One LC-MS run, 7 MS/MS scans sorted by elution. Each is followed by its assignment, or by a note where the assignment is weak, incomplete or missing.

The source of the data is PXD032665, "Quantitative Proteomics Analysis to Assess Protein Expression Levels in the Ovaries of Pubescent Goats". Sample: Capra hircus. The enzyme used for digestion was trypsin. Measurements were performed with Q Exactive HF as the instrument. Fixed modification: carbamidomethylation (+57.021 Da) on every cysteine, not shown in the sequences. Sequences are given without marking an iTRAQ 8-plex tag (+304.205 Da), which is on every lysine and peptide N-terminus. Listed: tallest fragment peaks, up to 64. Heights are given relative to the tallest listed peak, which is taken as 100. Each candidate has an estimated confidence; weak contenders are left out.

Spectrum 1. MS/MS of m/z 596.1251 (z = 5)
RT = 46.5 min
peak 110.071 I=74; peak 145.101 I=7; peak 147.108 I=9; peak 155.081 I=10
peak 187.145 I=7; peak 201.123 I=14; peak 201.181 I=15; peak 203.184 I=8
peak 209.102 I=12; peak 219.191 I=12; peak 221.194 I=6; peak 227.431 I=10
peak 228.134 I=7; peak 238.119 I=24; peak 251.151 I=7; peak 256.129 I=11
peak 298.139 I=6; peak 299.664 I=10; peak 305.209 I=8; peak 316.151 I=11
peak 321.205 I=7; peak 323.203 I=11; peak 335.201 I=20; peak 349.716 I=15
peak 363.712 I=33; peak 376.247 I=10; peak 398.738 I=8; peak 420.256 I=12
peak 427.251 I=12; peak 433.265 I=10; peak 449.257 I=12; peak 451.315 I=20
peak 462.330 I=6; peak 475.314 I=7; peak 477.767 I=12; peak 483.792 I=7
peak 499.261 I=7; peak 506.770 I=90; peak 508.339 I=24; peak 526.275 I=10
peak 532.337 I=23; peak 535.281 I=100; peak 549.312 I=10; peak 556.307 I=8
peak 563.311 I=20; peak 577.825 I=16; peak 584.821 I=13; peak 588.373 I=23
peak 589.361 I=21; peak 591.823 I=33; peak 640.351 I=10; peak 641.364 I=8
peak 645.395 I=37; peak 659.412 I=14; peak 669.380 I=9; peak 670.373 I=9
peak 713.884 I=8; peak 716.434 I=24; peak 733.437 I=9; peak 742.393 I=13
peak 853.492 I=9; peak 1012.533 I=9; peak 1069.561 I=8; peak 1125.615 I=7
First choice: not identified

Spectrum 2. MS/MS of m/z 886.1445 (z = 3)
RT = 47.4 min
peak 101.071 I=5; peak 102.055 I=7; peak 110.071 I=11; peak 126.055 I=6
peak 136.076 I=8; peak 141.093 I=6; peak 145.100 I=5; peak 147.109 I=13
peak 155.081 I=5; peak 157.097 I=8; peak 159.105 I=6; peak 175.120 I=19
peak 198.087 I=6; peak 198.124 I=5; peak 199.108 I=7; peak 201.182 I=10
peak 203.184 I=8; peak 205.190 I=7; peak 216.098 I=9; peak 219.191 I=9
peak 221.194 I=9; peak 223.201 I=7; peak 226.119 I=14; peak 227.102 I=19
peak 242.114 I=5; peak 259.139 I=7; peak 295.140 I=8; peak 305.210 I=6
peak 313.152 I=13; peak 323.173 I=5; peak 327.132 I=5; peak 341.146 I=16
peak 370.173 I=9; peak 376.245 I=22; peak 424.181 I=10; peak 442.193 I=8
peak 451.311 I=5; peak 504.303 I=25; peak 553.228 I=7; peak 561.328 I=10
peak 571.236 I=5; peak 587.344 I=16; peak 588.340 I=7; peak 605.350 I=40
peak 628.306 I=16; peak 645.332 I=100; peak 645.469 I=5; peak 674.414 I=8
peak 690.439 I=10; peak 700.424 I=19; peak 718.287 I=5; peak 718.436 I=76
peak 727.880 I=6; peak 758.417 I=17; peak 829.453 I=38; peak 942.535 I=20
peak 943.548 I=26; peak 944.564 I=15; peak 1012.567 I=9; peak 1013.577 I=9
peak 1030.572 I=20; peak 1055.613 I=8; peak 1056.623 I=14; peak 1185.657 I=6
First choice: AQTLPQSPENTELLAIPGSQTR via the M+1 peak (confidence 95%)
Assigned peaks:
peak 101.071 I=5 Imm-Q; peak 102.055 I=7 Imm-E; peak 110.071 I=11 none; peak 126.055 I=6 none
peak 136.076 I=8 none; peak 141.093 I=6 none; peak 145.100 I=5 none; peak 147.109 I=13 none
peak 155.081 I=5 int(PG); peak 157.097 I=8 none; peak 159.105 I=6 none; peak 175.120 I=19 y1+
peak 198.087 I=6 int(QS-H2O); peak 198.124 I=5 int(PQ-CO); peak 199.108 I=7 int(PE-CO); peak 201.182 I=10 none
peak 203.184 I=8 none; peak 205.190 I=7 none; peak 216.098 I=9 int(QS); peak 219.191 I=9 none
peak 221.194 I=9 none; peak 223.201 I=7 none; peak 226.119 I=14 int(PQ); peak 227.102 I=19 int(PE)
peak 242.114 I=5 int(PGS); peak 259.139 I=7 y2-NH3+; peak 295.140 I=8 int(PQS-H2O); peak 305.210 I=6 cleaved tag
peak 313.152 I=13 int(PQS); peak 323.173 I=5 y6++; peak 327.132 I=5 none; peak 341.146 I=16 int(PEN)
peak 370.173 I=9 int(PGSQ); peak 376.245 I=22 b1+; peak 424.181 I=10 none; peak 442.193 I=8 int(QSPE)
peak 451.311 I=5 none; peak 504.303 I=25 b2+; peak 553.228 I=7 none; peak 561.328 I=10 none
peak 571.236 I=5 int(PENTE); peak 587.344 I=16 b3-H2O+; peak 588.340 I=7 b3-NH3+; peak 605.350 I=40 b3+
peak 628.306 I=16 y6-NH3+; peak 645.332 I=100 y6+; peak 645.469 I=5 none; peak 674.414 I=8 none
peak 690.439 I=10 a4+; peak 700.424 I=19 b4-H2O+; peak 718.287 I=5 none; peak 718.436 I=76 b4+
peak 727.880 I=6 none; peak 758.417 I=17 y7+; peak 829.453 I=38 y8+; peak 942.535 I=20 y9+
peak 943.548 I=26 b6+; peak 944.564 I=15 none; peak 1012.567 I=9 b7-H2O+; peak 1013.577 I=9 b7-NH3+
peak 1030.572 I=20 b7+; peak 1055.613 I=8 y10+; peak 1056.623 I=14 y10+ iso1; peak 1185.657 I=6 none

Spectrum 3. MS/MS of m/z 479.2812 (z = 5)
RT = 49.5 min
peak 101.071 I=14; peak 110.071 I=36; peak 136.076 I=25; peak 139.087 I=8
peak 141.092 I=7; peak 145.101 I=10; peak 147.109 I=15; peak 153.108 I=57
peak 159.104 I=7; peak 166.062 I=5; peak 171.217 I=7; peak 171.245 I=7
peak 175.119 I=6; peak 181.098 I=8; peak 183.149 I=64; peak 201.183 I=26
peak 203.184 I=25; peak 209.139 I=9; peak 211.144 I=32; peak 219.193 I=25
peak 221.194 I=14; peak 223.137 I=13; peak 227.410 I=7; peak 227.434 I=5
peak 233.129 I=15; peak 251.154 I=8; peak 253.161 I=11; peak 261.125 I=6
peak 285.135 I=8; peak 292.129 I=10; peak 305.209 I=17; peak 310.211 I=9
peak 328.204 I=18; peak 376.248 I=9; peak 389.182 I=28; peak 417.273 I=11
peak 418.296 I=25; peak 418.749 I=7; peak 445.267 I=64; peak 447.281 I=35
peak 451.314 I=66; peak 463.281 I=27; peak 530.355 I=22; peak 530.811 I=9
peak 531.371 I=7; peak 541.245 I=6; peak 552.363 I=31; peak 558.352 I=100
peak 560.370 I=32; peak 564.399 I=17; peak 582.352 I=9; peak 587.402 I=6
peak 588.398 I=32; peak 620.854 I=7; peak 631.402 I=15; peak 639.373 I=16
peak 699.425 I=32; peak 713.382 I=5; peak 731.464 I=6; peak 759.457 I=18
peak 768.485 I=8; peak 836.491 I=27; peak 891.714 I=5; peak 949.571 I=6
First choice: T[Dehydrated]GIPIVTSPYQIHFTK (confidence 85%)
Assigned peaks:
peak 101.071 I=14 Imm-Q; peak 110.071 I=36 Imm-H; peak 136.076 I=25 Imm-Y; peak 139.087 I=8 none
peak 141.092 I=7 none; peak 145.101 I=10 none; peak 147.109 I=15 none; peak 153.108 I=57 none
peak 159.104 I=7 none; peak 166.062 I=5 none; peak 171.217 I=7 none; peak 171.245 I=7 none
peak 175.119 I=6 none; peak 181.098 I=8 none; peak 183.149 I=64 none; peak 201.183 I=26 none
peak 203.184 I=25 none; peak 209.139 I=9 none; peak 211.144 I=32 none; peak 219.193 I=25 none
peak 221.194 I=14 none; peak 223.137 I=13 none; peak 227.410 I=7 none; peak 227.434 I=5 none
peak 233.129 I=15 none; peak 251.154 I=8 none; peak 253.161 I=11 none; peak 261.125 I=6 none
peak 285.135 I=8 none; peak 292.129 I=10 none; peak 305.209 I=17 cleaved tag; peak 310.211 I=9 int(PIV)
peak 328.204 I=18 none; peak 376.248 I=9 none; peak 389.182 I=28 int(PYQ); peak 417.273 I=11 a2+
peak 418.296 I=25 none; peak 418.749 I=7 y4++; peak 445.267 I=64 b2+; peak 447.281 I=35 none
peak 451.314 I=66 y1+; peak 463.281 I=27 none; peak 530.355 I=22 a3+; peak 530.811 I=9 y6-NH3++
peak 531.371 I=7 none; peak 541.245 I=6 none; peak 552.363 I=31 y2+; peak 558.352 I=100 b3+
peak 560.370 I=32 none; peak 564.399 I=17 none; peak 582.352 I=9 none; peak 587.402 I=6 none
peak 588.398 I=32 none; peak 620.854 I=7 y7++; peak 631.402 I=15 none; peak 639.373 I=16 none
peak 699.425 I=32 y3+; peak 713.382 I=5 none; peak 731.464 I=6 none; peak 759.457 I=18 none
peak 768.485 I=8 b5+; peak 836.491 I=27 y4+; peak 891.714 I=5 none; peak 949.571 I=6 y5+

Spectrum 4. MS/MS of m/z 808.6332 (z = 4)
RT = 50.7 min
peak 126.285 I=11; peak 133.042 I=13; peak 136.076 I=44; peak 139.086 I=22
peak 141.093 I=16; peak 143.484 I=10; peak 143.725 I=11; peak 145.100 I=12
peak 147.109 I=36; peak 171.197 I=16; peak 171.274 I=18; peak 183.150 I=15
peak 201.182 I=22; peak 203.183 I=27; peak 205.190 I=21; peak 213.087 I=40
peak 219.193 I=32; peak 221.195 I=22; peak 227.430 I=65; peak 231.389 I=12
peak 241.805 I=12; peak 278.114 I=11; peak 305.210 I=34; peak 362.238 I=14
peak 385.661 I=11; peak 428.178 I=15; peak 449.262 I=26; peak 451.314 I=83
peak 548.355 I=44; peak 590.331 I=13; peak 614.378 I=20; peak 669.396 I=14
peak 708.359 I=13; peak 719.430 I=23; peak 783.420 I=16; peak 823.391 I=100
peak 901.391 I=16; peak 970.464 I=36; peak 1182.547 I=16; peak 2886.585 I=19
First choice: GSVCDFPDFNPSQDAETLYNAM[Oxidation]K via the M+1 peak (confidence 75%); or GSVCDFPDFN[Deamidated]PSQDAETLYNAM[Oxidation]K (confidence 10%)
Assigned peaks (best match):
peak 126.285 I=11 none; peak 133.042 I=13 Imm-C(cam); peak 136.076 I=44 Imm-Y; peak 139.086 I=22 none
peak 141.093 I=16 none; peak 143.484 I=10 none; peak 143.725 I=11 none; peak 145.100 I=12 none
peak 147.109 I=36 none; peak 171.197 I=16 none; peak 171.274 I=18 none; peak 183.150 I=15 none
peak 201.182 I=22 none; peak 203.183 I=27 none; peak 205.190 I=21 none; peak 213.087 I=40 none
peak 219.193 I=32 none; peak 221.195 I=22 none; peak 227.430 I=65 none; peak 231.389 I=12 none
peak 241.805 I=12 none; peak 278.114 I=11 none; peak 305.210 I=34 cleaved tag; peak 362.238 I=14 b1+
peak 385.661 I=11 none; peak 428.178 I=15 int(PSQD); peak 449.262 I=26 b2+; peak 451.314 I=83 y1+
peak 548.355 I=44 none; peak 590.331 I=13 none; peak 614.378 I=20 none; peak 669.396 I=14 y3+
peak 708.359 I=13 b4+; peak 719.430 I=23 y4-CH4SO+; peak 783.420 I=16 y4+; peak 823.391 I=100 b5+
peak 901.391 I=16 none; peak 970.464 I=36 b6+; peak 1182.547 I=16 b8+; peak 2886.585 I=19 none

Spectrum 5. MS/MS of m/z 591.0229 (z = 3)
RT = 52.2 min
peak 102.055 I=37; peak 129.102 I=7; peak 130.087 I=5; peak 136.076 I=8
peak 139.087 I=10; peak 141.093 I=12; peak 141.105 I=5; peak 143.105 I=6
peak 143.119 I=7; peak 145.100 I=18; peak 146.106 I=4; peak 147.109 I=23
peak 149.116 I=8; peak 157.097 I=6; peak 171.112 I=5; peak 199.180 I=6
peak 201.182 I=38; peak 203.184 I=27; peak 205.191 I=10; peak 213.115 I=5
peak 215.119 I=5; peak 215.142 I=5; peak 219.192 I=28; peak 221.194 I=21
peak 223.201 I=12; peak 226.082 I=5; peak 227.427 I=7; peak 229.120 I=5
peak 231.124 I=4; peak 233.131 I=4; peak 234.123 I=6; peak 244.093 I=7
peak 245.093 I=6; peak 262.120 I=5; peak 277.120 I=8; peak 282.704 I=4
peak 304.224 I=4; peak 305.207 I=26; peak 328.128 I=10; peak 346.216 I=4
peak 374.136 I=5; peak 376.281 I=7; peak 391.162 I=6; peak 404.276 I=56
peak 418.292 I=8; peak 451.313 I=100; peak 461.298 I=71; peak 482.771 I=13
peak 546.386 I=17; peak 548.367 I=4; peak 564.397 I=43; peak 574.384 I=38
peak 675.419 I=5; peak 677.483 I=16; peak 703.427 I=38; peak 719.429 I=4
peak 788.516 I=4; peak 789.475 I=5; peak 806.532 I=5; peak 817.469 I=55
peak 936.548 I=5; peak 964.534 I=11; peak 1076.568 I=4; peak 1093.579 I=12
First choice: VGIENFELLK via the M+1 peak (confidence 99%)
Assigned peaks:
peak 102.055 I=37 Imm-E; peak 129.102 I=7 none; peak 130.087 I=5 none; peak 136.076 I=8 none
peak 139.087 I=10 none; peak 141.093 I=12 none; peak 141.105 I=5 none; peak 143.105 I=6 none
peak 143.119 I=7 int(GI-CO); peak 145.100 I=18 none; peak 146.106 I=4 none; peak 147.109 I=23 none
peak 149.116 I=8 none; peak 157.097 I=6 none; peak 171.112 I=5 int(GI); peak 199.180 I=6 none
peak 201.182 I=38 none; peak 203.184 I=27 none; peak 205.191 I=10 none; peak 213.115 I=5 none
peak 215.119 I=5 none; peak 215.142 I=5 none; peak 219.192 I=28 none; peak 221.194 I=21 none
peak 223.201 I=12 none; peak 226.082 I=5 int(EN-H2O); peak 227.427 I=7 none; peak 229.120 I=5 none
peak 231.124 I=4 none; peak 233.131 I=4 none; peak 234.123 I=6 int(NF-CO); peak 244.093 I=7 int(EN)
peak 245.093 I=6 none; peak 262.120 I=5 int(NF); peak 277.120 I=8 none; peak 282.704 I=4 y2++
peak 304.224 I=4 none; peak 305.207 I=26 none; peak 328.128 I=10 none; peak 346.216 I=4 none
peak 374.136 I=5 none; peak 376.281 I=7 a1+; peak 391.162 I=6 int(ENF); peak 404.276 I=56 b1+
peak 418.292 I=8 none; peak 451.313 I=100 y1+; peak 461.298 I=71 b2+; peak 482.771 I=13 none
peak 546.386 I=17 a3+; peak 548.367 I=4 none; peak 564.397 I=43 y2+; peak 574.384 I=38 b3+
peak 675.419 I=5 none; peak 677.483 I=16 y3+; peak 703.427 I=38 b4+; peak 719.429 I=4 none
peak 788.516 I=4 y4-H2O+; peak 789.475 I=5 a5+; peak 806.532 I=5 y4+; peak 817.469 I=55 b5+
peak 936.548 I=5 none; peak 964.534 I=11 b6+; peak 1076.568 I=4 b7-NH3+; peak 1093.579 I=12 b7+

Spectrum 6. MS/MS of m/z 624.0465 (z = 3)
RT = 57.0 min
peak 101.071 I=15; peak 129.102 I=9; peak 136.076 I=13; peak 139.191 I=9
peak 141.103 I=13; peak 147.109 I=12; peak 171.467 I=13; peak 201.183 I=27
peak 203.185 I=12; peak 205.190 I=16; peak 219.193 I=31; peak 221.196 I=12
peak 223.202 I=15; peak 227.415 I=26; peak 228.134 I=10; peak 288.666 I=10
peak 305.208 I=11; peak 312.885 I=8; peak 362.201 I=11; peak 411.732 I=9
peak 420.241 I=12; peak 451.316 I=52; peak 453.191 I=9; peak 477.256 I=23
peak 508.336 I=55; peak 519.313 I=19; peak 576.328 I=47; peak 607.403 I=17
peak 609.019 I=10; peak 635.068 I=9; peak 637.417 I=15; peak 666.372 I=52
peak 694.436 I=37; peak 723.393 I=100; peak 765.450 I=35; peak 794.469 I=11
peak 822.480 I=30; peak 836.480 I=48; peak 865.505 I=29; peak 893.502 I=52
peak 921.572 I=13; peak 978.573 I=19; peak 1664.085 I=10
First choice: no peptide assigned

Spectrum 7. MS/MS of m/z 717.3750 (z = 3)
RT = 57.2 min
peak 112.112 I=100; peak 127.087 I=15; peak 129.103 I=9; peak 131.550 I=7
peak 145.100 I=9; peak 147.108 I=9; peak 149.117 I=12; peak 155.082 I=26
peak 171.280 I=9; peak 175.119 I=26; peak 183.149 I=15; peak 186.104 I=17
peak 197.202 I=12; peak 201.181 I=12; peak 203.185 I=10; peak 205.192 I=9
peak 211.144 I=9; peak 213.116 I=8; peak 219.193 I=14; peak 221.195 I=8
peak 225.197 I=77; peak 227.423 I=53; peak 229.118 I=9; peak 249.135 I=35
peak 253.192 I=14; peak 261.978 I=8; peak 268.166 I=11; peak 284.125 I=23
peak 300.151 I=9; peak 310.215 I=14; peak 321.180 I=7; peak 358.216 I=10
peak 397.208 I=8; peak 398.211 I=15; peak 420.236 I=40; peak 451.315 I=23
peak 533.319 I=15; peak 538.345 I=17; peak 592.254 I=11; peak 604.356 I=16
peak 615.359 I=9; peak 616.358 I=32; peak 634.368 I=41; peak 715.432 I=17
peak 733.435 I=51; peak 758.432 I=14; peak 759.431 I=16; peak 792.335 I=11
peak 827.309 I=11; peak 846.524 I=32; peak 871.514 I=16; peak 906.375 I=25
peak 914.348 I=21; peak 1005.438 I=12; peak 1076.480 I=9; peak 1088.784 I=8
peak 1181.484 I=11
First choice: DLTVILNAVNAECQER via the M+1 peak (confidence 75%); or DLTVILN[Deamidated]AVNAECQER (confidence 25%)
Assigned peaks (best match):
peak 112.112 I=100 none; peak 127.087 I=15 none; peak 129.103 I=9 none; peak 131.550 I=7 none
peak 145.100 I=9 none; peak 147.108 I=9 none; peak 149.117 I=12 none; peak 155.082 I=26 none
peak 171.280 I=9 none; peak 175.119 I=26 y1+; peak 183.149 I=15 none; peak 186.104 I=17 none
peak 197.202 I=12 none; peak 201.181 I=12 none; peak 203.185 I=10 none; peak 205.192 I=9 none
peak 211.144 I=9 none; peak 213.116 I=8 none; peak 219.193 I=14 none; peak 221.195 I=8 none
peak 225.197 I=77 none; peak 227.423 I=53 none; peak 229.118 I=9 none; peak 249.135 I=35 none
peak 253.192 I=14 none; peak 261.978 I=8 none; peak 268.166 I=11 none; peak 284.125 I=23 none
peak 300.151 I=9 none; peak 310.215 I=14 none; peak 321.180 I=7 none; peak 358.216 I=10 none
peak 397.208 I=8 none; peak 398.211 I=15 none; peak 420.236 I=40 b1+; peak 451.315 I=23 none
peak 533.319 I=15 b2+; peak 538.345 I=17 none; peak 592.254 I=11 y4+; peak 604.356 I=16 none
peak 615.359 I=9 none; peak 616.358 I=32 b3-H2O+; peak 634.368 I=41 b3+; peak 715.432 I=17 b4-H2O+
peak 733.435 I=51 b4+; peak 758.432 I=14 none; peak 759.431 I=16 none; peak 792.335 I=11 y6+
peak 827.309 I=11 none; peak 846.524 I=32 b5+; peak 871.514 I=16 none; peak 906.375 I=25 y7+
peak 914.348 I=21 none; peak 1005.438 I=12 y8+; peak 1076.480 I=9 y9+; peak 1088.784 I=8 none
peak 1181.484 I=11 none